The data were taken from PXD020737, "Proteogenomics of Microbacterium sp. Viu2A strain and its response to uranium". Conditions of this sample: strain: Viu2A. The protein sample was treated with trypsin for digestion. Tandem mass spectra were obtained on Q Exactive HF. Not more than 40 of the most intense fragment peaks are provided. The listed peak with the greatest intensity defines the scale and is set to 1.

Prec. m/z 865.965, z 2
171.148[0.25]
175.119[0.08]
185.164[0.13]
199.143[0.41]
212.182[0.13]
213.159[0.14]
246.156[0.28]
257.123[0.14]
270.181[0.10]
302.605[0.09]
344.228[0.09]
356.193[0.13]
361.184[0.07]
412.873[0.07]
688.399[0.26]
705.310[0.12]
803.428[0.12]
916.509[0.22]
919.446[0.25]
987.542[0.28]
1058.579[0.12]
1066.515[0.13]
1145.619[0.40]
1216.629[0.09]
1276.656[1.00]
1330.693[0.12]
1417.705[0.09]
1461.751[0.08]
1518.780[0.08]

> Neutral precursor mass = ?
1729.915 Da = 2 × (m/z − 1.00728).

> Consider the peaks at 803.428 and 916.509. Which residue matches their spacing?
The gap equals 113.081 and corresponds to leucine or isoleucine (L/I), which has a residue mass of 113.084.

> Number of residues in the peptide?
18 amino acid residues.

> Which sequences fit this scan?
1. VLTSGGASAAIDGIETLR 99%

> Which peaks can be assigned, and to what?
{"y1": 175.12, "y6": 688.40, "y7": 803.43, "y8": 916.51, "y9": 987.54, "y10": 1058.58, "y11": 1145.62, "y12": 1216.63, "y14": 1330.69, "y15": 1417.71, "y16": 1518.78, "b2": 213.16, "a2": 185.16}